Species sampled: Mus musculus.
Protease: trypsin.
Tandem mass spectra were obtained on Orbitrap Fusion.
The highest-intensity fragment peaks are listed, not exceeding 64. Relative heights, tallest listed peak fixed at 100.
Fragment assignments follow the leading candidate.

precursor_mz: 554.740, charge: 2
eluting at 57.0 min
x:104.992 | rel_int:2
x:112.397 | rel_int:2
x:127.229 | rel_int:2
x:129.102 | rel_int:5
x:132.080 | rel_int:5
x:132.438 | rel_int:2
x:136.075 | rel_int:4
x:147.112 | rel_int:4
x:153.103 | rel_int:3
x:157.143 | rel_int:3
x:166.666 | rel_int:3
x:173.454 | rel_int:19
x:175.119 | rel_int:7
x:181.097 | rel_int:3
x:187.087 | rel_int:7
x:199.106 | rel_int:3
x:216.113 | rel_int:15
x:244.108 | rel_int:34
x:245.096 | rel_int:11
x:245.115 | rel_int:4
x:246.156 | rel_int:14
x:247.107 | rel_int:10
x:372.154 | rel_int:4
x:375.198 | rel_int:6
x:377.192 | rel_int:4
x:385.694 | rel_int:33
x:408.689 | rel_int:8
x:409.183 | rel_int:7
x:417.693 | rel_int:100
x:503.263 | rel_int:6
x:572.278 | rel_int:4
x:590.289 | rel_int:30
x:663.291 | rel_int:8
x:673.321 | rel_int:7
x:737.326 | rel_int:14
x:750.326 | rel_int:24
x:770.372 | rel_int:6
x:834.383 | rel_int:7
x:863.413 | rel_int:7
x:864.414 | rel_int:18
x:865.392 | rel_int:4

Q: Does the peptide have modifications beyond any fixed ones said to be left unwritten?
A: Yes, this peptide carries cyclisation to pyroglutamate on the N-terminus and oxidation on M4.

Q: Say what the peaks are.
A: y(7) 2+ at 417.693; y(7)-CH4SO 2+ at 385.694; y(5) at 590.289; y(6) at 737.326; y(2) at 246.156; internal PM[Oxidation] at 245.096; a(2) at 247.107; y(7)-H2O 2+ at 408.689; y(7)-NH3 2+ at 409.183; y(7) at 834.383; y(1) at 175.119; y(4) at 503.263; y(3) at 375.198; b(3) at 372.154; y(5)-H2O at 572.278; imm(Y) at 136.075

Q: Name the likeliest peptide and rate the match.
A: {"[Gln->pyro-Glu]-QYPM[Oxidation]SQEAR": 0.99}

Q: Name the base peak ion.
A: m/z 417.693 is assigned as y(7) 2+, that is, the last 7 residues (PMSQEAR), charge 2+.

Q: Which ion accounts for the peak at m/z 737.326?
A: At m/z 737.326: y(6), corresponding to the last 6 residues (MSQEAR), charge 1+.

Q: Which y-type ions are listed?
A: y1, y2, y3, y4, y5, y6 and y7.